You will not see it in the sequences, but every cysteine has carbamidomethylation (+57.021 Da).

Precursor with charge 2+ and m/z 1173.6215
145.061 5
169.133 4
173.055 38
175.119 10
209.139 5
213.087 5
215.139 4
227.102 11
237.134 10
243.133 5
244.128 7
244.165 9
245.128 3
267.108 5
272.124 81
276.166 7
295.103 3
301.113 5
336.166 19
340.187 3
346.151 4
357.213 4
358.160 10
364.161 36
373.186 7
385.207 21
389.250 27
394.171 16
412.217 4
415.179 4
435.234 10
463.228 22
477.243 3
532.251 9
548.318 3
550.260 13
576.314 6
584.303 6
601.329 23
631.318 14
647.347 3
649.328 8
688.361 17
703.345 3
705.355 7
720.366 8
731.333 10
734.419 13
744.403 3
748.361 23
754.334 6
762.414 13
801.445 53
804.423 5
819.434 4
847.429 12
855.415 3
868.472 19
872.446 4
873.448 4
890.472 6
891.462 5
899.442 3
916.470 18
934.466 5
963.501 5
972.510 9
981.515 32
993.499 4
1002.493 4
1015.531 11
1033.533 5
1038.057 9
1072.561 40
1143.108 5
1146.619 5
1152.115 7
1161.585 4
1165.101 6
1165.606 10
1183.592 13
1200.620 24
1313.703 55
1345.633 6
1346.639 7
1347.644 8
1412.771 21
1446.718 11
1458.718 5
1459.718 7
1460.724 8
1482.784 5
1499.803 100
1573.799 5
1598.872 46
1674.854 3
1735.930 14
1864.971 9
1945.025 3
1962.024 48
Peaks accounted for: 175.119 [y1], 276.166 [y2], 389.250 [y3], 601.329 [y5], 688.361 [y6], 801.445 [y7], 916.470 [y8], 1015.531 [y9], 1072.561 [y10], 1200.620 [y11], 1313.703 [y12], 1412.771 [y13], 1499.803 [y14], 1598.872 [y15], 1735.930 [y16], 868.472 [y16++], 1864.971 [y17], 1962.024 [y18], 981.515 [y18++], 1038.057 [y19++], 173.055 [b1], 272.124 [b2], 385.207 [b3], 748.361 [b6], 847.429 [b7], 934.466 [b8], 1033.533 [b9], 1146.619 [b10], 873.448 [b16++], 584.303 [y5-NH3], 899.442 [y8-NH3], 1183.592 [y11-NH3], 1482.784 [y14-NH3], 972.510 [y18-H2O++], 145.061 [a1], 244.128 [a2], 357.213 [a3], 720.366 [a6], 819.434 [a7], 1165.101 [parent-NH3++], 209.139 [int. HV-CO], 213.087 [int. PD], 215.139 [int. IT], 227.102 [int. PE], 237.134 [int. HV], 267.108 [int. EH], 340.187 [int. LPE], 346.151 [int. PEH-H2O], 364.161 [int. PEH], 463.228 [int. PEHV], 477.243 [int. LPEH], 550.260 [int. PEHVS], 649.328 [int. PEHVSV], 1165.606 [parent-NH3++ 13C]
Peptide: [+43.0058]-EVLPEHVSVLQGVDLSPDITR, 0.99
PTMs: carbamylation on the N-terminus
Formula: C102H168N28O35
Monoisotopic mass: 2345.2227 Da
Error: +2.5 ppm
Bond coverage: 19 of 20
Order not shown by the fragments: P17-D18

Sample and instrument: The sample was prepared from Homo sapiens. Conditions of this sample: clinical group: histologically normal; time: fetal; material: testis; extract: basic reversed-phase peptide fractionation; method: basic reversed-phase fractionation, LTQ Orbitrap Elite; fraction: 09. Enzyme used for proteolysis: trypsin. Fragmentation | HCD.